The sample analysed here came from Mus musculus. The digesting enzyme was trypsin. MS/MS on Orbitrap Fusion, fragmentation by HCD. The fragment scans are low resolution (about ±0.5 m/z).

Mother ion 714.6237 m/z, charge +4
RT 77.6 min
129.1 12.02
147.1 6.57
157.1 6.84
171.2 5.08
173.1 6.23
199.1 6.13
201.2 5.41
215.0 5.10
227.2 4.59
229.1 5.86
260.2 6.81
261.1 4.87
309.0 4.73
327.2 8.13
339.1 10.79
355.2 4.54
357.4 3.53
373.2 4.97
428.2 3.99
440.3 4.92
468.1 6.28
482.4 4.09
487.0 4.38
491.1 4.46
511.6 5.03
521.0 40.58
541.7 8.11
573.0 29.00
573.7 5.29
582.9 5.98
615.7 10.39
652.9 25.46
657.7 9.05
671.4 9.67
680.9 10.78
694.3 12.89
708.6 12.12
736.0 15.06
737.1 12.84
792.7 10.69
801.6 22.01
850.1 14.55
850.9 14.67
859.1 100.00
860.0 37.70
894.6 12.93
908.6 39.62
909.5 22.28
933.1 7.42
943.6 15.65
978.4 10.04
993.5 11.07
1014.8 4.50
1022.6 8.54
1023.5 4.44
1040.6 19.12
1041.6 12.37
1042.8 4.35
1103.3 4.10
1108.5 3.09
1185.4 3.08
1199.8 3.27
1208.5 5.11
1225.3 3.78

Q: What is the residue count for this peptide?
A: Its length is 25 residues.

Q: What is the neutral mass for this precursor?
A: 2854.466 Da, calculated as (m/z − 1.00728) × 4.

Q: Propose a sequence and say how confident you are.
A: DKLTGRDFSHDDTLDVPTQVELLIK
Reliability: secure

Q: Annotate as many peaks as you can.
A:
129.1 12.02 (y1-H2O)
147.1 6.57 (y1)
157.1 6.84 (unknown)
171.2 5.08 (unknown)
173.1 6.23 (unknown)
199.1 6.13 (unknown)
201.2 5.41 (unknown)
215.0 5.10 (unknown)
227.2 4.59 (b2-NH3)
229.1 5.86 (unknown)
260.2 6.81 (y2)
261.1 4.87 (unknown)
309.0 4.73 (unknown)
327.2 8.13 (unknown)
339.1 10.79 (b3-H2O)
355.2 4.54 (y3-H2O)
357.4 3.53 (b3)
373.2 4.97 (y3)
428.2 3.99 (unknown)
440.3 4.92 (b4-H2O)
468.1 6.28 (unknown)
482.4 4.09 (unknown)
487.0 4.38 (unknown)
491.1 4.46 (unknown)
511.6 5.03 (unknown)
521.0 40.58 (y9++)
541.7 8.11 (unknown)
573.0 29.00 (b15+++)
573.7 5.29 (unknown)
582.9 5.98 (unknown)
615.7 10.39 (unknown)
652.9 25.46 (unknown)
657.7 9.05 (unknown)
671.4 9.67 (b6)
680.9 10.78 (unknown)
694.3 12.89 (b12++)
708.6 12.12 (unknown)
736.0 15.06 (b13-H2O++)
737.1 12.84 (unknown)
792.7 10.69 (unknown)
801.6 22.01 (b14++)
850.1 14.55 (y15++ or b15-H2O++)
850.9 14.67 (unknown)
859.1 100.00 (b15++)
860.0 37.70 (unknown)
894.6 12.93 (unknown)
908.6 39.62 (b16++)
909.5 22.28 (unknown)
933.1 7.42 (unknown)
943.6 15.65 (y8)
978.4 10.04 (unknown)
993.5 11.07 (unknown)
1014.8 4.50 (unknown)
1022.6 8.54 (y9-H2O)
1023.5 4.44 (unknown)
1040.6 19.12 (y9)
1041.6 12.37 (y9 13C)
1042.8 4.35 (unknown)
1103.3 4.10 (unknown)
1108.5 3.09 (unknown)
1185.4 3.08 (unknown)
1199.8 3.27 (y21++)
1208.5 5.11 (unknown)
1225.3 3.78 (unknown)

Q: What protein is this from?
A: Serine/threonine-protein kinase mTOR (Mtor, Q9JLN9), residues 2506 to 2530.

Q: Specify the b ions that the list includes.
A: b3, b6, b12, b14, b15 and b16.

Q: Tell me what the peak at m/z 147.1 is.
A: The peak at m/z 147.1 is assigned to y1, which represents the last residue (K), charge 1+.